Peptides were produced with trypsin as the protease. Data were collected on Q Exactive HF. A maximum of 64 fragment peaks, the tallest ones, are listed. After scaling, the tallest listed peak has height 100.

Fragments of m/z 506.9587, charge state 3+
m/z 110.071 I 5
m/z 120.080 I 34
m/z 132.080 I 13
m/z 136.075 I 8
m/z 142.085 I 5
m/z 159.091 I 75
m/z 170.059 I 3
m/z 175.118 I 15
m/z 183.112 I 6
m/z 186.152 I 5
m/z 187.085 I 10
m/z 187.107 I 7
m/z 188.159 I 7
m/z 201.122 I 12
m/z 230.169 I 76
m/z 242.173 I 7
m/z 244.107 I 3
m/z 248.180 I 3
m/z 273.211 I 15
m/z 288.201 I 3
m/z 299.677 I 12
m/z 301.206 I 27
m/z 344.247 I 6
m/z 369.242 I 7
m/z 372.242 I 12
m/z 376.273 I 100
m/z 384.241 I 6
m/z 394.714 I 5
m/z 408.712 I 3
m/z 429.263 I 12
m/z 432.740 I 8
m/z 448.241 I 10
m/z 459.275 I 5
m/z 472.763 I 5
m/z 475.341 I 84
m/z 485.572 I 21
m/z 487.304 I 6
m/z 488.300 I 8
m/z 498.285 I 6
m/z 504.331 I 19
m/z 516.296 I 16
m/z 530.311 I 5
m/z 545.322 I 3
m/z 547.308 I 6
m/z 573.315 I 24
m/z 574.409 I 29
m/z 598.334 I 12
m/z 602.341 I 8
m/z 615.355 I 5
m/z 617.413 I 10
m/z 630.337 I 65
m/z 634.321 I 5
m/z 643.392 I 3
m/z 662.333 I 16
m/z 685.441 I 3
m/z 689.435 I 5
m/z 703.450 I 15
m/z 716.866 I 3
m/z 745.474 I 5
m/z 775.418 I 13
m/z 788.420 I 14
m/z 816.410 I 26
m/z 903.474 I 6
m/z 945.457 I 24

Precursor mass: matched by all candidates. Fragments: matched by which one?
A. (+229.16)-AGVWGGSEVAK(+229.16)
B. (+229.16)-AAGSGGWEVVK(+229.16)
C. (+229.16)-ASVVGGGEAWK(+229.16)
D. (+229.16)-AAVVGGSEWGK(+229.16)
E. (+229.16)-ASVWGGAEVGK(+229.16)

B, i.e. (+229.16)-AAGSGGWEVVK(+229.16).

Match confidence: 99%
Fragment assignments:
y1 376.273
y2 475.341
y3 574.409
y4 703.450
b1 301.206
b2 372.242
b3 429.263
b4 516.296
b5 573.315
b6 630.337
b7 816.410
b8 945.457
y4-H2O 685.441
b4-H2O 498.285
a1 273.211
a2 344.247
a4 488.300
a5 545.322
a6 602.341
a7 788.420
int(GW) 244.107
Imm-W 159.091
intact tag 230.169